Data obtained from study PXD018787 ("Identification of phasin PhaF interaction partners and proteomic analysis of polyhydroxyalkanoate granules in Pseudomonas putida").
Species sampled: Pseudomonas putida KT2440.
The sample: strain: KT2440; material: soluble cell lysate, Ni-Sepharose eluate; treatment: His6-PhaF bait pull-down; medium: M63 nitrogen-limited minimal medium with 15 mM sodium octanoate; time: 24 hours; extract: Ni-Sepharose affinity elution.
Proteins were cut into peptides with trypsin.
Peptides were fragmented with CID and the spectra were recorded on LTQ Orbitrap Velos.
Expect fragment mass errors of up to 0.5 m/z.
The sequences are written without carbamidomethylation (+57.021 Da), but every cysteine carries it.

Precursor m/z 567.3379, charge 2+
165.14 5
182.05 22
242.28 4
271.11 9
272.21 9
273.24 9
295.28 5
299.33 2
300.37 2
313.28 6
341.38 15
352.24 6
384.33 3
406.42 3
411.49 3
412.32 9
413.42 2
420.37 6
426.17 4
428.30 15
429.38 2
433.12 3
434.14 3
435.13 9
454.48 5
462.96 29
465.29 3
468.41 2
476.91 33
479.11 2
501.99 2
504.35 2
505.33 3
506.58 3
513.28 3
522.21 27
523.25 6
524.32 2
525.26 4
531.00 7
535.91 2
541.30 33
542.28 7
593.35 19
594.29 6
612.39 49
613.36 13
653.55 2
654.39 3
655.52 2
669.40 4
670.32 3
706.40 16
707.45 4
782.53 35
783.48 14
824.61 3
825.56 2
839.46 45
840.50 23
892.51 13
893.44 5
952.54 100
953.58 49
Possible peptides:
1. KIWLAGLGIY 99%
Modified residues: none
Formula: C57H88N12O12
Monoisotopic mass: 1132.6645 Da
Share of listed intensity explained: 74%
Backbone bonds with an ion: 8 of 9
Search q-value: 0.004
Protein: Polyhydroxyalkanoate granule-associated protein GA2 (PP_5007, Q88D21)
Protein positions: 24-33
Taxon: Pseudomonas putida
Precursor neutral mass: 1132.661 Da
Peptide ends: one end was not made by the enzyme
Order taken from the database: K1-I2
Fragment assignments: 182.05 y1, 242.28 b2, 295.28 y2, 352.24 y3, 428.30 b3, 429.38 b3 M+1, 465.29 y4, 476.91 b9^2, 513.28 a4, 522.21 y5, 541.30 b4, 542.28 b4 M+1, 593.35 y6, 612.39 b5, 613.36 b5 M+1, 669.40 b6, 706.40 y7, 707.45 y7 M+1, 782.53 b7, 783.48 b7 M+1, 839.46 b8, 840.50 b8 M+1, 892.51 y8, 893.44 y8 M+1, 952.54 b9, 953.58 b9 M+1